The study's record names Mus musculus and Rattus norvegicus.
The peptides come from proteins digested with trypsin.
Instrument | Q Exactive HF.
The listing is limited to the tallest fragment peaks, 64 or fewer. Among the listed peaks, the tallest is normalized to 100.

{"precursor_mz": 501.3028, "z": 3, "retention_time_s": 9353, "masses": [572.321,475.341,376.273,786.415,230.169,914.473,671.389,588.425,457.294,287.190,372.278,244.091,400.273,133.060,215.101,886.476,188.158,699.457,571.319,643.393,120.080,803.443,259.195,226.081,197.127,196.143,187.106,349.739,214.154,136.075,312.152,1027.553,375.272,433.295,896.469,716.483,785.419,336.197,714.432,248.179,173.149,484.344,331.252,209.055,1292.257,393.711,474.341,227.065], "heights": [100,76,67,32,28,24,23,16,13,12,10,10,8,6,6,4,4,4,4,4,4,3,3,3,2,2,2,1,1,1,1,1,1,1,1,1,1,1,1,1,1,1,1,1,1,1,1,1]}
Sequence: [TMT6plex]-GLGDVDQLVK[TMT6plex]
Probability correct: 0.99
Elemental formula: C61[13C]8H118N14[15N]2O20
Mass error: -3.4 ppm
Precursor neutral mass: 1500.887 Da
Residues the ladder does not order: none
Fragment matches:
187.106 DV-CO internal
215.101 DV internal
230.169 tag ion
244.091 DQ internal
259.195 a1
287.190 b1
372.278 a2
376.273 y1
400.273 b2
457.294 b3
475.341 y2
572.321 b4
588.425 y3
643.393 a5
671.389 b5
699.457 y4-NH3
716.483 y4
786.415 b6
886.476 a7
896.469 b7-H2O
914.473 b7
1027.553 b8